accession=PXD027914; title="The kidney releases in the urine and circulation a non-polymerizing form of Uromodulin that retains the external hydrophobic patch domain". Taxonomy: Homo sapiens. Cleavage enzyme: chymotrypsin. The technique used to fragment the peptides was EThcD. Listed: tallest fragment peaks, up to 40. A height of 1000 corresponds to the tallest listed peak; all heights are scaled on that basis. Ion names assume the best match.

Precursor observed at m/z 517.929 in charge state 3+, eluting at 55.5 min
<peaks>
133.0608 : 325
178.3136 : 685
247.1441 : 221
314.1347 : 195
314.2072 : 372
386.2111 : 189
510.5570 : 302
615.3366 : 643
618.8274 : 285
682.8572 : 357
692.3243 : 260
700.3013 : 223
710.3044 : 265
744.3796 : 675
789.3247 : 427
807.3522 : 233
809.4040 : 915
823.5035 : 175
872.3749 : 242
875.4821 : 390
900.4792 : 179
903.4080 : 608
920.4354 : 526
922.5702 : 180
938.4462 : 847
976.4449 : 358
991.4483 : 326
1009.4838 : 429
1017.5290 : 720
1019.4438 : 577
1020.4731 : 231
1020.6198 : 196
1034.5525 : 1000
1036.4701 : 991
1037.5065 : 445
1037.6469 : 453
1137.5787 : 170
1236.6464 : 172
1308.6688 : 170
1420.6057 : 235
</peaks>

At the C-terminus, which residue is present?
Tryptophan (W).

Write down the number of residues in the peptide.
A total of 12 residues.

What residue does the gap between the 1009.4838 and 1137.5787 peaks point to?
Difference 128.0949, in line with lysine (K) (residue mass 128.0950).

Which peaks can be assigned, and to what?
  809.4040 c(6)+
  938.4462 c(7)+
  744.3796 z(6)+
  615.3366 z(5)+
  903.4080 b(7)-H2O+
  1009.4838 c(8)+
  682.8572 c(11)++
  618.8274 c(10)++
  900.4792 z(7)+
  1236.6464 c(10)+
  1308.6688 z(10)+H+
  1137.5787 c(9)+

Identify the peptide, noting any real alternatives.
{"NNFYPREAKVQW": "99%"}

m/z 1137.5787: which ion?
The annotation at m/z 1137.5787 is c(9)+, which stands for the first 9 residues (NNFYPREAK), charge 1+.

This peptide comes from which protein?
Immunoglobulin kappa constant (IGKC, P01834), residues 30 to 41; number of other genes with the same peptide: 1.

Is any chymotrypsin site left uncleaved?
Yes, 1; the enzyme did not cut after F3.

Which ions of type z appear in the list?
z5, z6 and z7.